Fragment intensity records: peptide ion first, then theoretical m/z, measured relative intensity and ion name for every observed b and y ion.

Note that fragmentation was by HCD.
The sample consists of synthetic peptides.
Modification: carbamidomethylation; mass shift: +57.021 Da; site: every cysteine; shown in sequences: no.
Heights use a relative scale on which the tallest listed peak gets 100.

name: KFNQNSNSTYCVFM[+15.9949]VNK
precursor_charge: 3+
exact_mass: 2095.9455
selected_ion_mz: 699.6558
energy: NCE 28
#Product m/z;I;label
147.113;19;y1+
261.156;35;y2+
276.171;7;b2+
316.661;3;b5++
327.668;5;y5++
360.177;4;b6++
360.224;21;y3+
390.214;6;b3+
417.199;4;b7++
457.217;19;y7++
460.715;18;b8++
507.260;30;y4+
511.239;2;b9++
518.272;7;b4+
538.749;15;y8++
589.273;5;y9++
592.770;3;b10++
632.315;10;b5+
654.328;95;y5+
672.786;3;b11++
719.347;14;b6+
722.320;4;b12++
753.396;68;y6+
833.390;27;b7+
869.372;3;b14++
913.427;100;y7+
920.422;15;b8+
1021.470;34;b9+
1076.490;41;y8+
1177.538;7;y9+
1184.533;15;b10+
1264.570;4;y10+
1344.564;4;b11+
1443.632;3;b12+

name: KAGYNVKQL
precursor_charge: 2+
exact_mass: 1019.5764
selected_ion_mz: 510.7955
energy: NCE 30
#Product m/z;I;label
132.102;12;y1+
200.139;12;b2+
257.161;5;b3+
260.160;35;y2+
388.255;27;y3+
420.224;11;b4+
445.248;46;b8++
487.324;5;y4+
534.267;7;b5+
633.336;65;b6+
761.430;100;b7+
821.452;21;y7+
889.489;5;b8+
892.489;26;y8+

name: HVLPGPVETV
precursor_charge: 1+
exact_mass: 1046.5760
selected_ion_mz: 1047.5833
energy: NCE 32
#Product m/z;I;label
237.135;9;b2+
348.177;1;y3+
350.219;10;b3+
447.271;1;b4+
504.293;4;b5+
544.298;11;y5+
601.319;5;y6+
698.372;100;y7+
700.414;4;b7+
811.456;33;y8+
829.457;3;b8+
930.504;3;b9+

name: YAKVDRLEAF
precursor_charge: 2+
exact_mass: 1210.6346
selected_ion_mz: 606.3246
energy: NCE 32
#Product m/z;I;label
166.086;27;y1+
235.108;14;b2+
237.123;13;y2+
363.203;6;b3+
462.271;8;b4+
488.267;22;b8++
489.274;49;y8++
523.785;15;b9++
524.793;23;y9++
635.351;14;y5+
733.399;4;b6+
750.378;46;y6+
846.483;3;b7+
849.446;100;y7+
975.526;10;b8+
977.541;52;y8+
1046.563;5;b9+
1048.579;17;y9+

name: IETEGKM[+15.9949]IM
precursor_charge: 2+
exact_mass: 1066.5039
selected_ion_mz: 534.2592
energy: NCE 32
#Product m/z;I;label
150.058;37;y1+
243.134;100;b2+
263.142;12;y2+
344.182;8;b3+
403.192;5;b7++
410.178;14;y3+
413.196;6;y7++
473.224;2;b4+
530.246;5;b5+
538.273;13;y4+
595.294;41;y5+
658.341;24;b6+
724.337;18;y6+
805.376;28;b7+
825.384;68;y7+
954.427;19;y8+

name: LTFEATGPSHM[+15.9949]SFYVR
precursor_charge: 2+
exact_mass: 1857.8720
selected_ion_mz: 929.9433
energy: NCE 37
#Product m/z;I;label
175.119;88;y1+
215.139;67;b2+
274.187;25;y2+
362.207;12;b3+
437.251;32;y3+
491.250;18;b4+
521.742;10;y8++
570.269;22;y9++
584.319;45;y4+
598.779;30;y10++
649.303;20;y11++
671.351;100;y5+
684.822;12;y12++
818.387;32;y6+
955.445;15;y7+
1042.477;12;y8+
1139.530;27;y9+
1196.552;40;y10+
1297.599;27;y11+
1368.636;15;y12+

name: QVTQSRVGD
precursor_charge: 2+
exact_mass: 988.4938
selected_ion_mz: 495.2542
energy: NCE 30
#Product m/z;I;label
134.045;10;y1+
191.066;10;y2+
228.134;19;b2+
329.182;14;b3+
381.691;21;y7++
446.236;10;y4+
457.241;4;b4+
533.268;48;y5+
661.326;37;y6+
700.374;8;b6+
762.374;100;y7+

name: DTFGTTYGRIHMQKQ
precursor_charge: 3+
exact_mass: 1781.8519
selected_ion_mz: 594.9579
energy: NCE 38
#Product m/z;I;label
147.076;100;y1+
217.082;57;b2+
275.171;75;y2+
403.230;11;y3+
421.172;3;b4+
499.272;9;y8++
534.270;16;y4+
580.803;11;y9++
631.327;18;y10++
671.329;15;y5+
681.851;13;y11++
710.362;36;y12++
783.896;10;y13++
834.420;6;y14++
940.515;3;y7+
997.536;15;y8+
1160.599;9;y9+
1261.647;5;y10+